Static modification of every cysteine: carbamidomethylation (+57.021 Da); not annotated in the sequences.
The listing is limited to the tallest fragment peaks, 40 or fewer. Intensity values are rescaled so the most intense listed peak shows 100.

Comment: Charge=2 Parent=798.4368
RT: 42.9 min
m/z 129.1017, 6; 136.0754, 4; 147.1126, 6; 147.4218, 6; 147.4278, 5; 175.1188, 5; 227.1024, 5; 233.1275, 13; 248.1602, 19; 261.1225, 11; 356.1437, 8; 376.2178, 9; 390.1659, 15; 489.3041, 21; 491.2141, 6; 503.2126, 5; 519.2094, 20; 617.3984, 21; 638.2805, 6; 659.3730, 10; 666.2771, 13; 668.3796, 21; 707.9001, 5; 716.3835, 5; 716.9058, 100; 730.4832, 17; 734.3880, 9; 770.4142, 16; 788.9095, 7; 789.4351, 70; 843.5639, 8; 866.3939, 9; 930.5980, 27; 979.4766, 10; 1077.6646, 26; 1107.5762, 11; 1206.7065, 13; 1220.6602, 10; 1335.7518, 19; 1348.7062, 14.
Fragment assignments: 147.11 [y1 +K]; 248.16 [y2 +T]; 376.22 [y3 +Q]; 489.30 [y4 +L]; 617.40 [y5 +K]; 730.48 [y6 +L]; 843.56 [y7 +L]; 930.60 [y8 +S]; 1077.66 [y9 +F]; 1206.71 [y10 +E]; 1335.75 [y11 +E]; 668.38 [y11 2+]; 716.91 [y12 2+ +P]; 261.12 [b2 +YP]; 390.17 [b3 +E]; 519.21 [b4 +E]; 666.28 [b5 +F]; 866.39 [b7 +SL]; 979.48 [b8 +L]; 1107.58 [b9 +K]; 1220.66 [b10 +L]; 1348.71 [b11 +Q]; 129.10 [y1-H2O]; 659.37 [y11-H2O 2+]; 707.90 [y12-H2O 2+]; 716.38 [b12-H2O 2+]; 233.13 [a2]; 491.21 [a4]; 638.28 [a5]; 789.44 [precursor-H2O 2+]; 227.10 [int PE]; 356.14 [int PEE]; 503.21 [int PEEF]; 136.08 [imm(Y)]
Best hit: YPEEFSLLKLQTK [0.99]
Modified residues: none
Monoisotopic mass: 1594.8607 Da
Matched intensity: 92%
Measured neutral mass: 1594.859 Da
Order taken from the database: none

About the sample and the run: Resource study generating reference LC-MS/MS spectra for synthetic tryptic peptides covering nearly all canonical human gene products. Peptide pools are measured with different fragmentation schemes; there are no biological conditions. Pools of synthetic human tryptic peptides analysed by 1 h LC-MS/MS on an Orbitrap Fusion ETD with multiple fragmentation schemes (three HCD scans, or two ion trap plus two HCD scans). Experimental condition: run type: standard. Spectra were acquired by HCD fragmentation. Material: synthetic peptides.